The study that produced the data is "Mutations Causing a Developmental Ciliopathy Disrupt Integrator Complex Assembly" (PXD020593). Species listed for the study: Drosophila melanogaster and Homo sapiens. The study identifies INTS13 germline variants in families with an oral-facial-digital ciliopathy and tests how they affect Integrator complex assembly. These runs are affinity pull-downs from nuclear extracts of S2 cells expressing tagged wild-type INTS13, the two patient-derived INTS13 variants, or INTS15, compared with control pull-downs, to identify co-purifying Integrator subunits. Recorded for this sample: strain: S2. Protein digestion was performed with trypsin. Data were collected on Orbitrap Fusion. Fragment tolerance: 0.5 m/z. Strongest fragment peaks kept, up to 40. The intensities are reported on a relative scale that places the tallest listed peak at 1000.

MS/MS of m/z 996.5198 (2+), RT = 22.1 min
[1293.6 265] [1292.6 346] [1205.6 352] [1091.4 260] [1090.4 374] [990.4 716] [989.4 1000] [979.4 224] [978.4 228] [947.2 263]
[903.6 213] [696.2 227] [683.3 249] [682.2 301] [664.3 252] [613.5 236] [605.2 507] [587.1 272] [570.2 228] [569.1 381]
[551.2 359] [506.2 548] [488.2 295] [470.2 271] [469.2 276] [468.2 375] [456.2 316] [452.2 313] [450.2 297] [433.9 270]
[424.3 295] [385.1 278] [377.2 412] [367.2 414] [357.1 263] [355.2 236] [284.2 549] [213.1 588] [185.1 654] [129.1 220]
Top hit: IVATTTLSDTPSTVVETEK (confident, 99%)
Molecular formula: C85H146N20O34 | Matched intensity: 62% | Bond coverage: 10 of 18 | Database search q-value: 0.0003 | Precursor neutral mass: 1991.025 Da
Peak identities: 129.1 (y1-H2O+), 185.1 (a2+), 213.1 (b2+), 284.2 (b3+), 357.1 (a4+), 367.2 (b4-H2O+), 377.2 (y3+), 385.1 (b4+), 468.2 (b5-H2O+), 488.2 (y4-H2O+), 506.2 (y4+), 587.1 (b6+ or y5-H2O+), 605.2 (y5+), 989.4 (y9+), 990.4 (y9+ isotope), 1090.4 (y10+), 1091.4 (y10+ isotope), 1205.6 (y11+), 1292.6 (y12+), 1293.6 (y12+ isotope)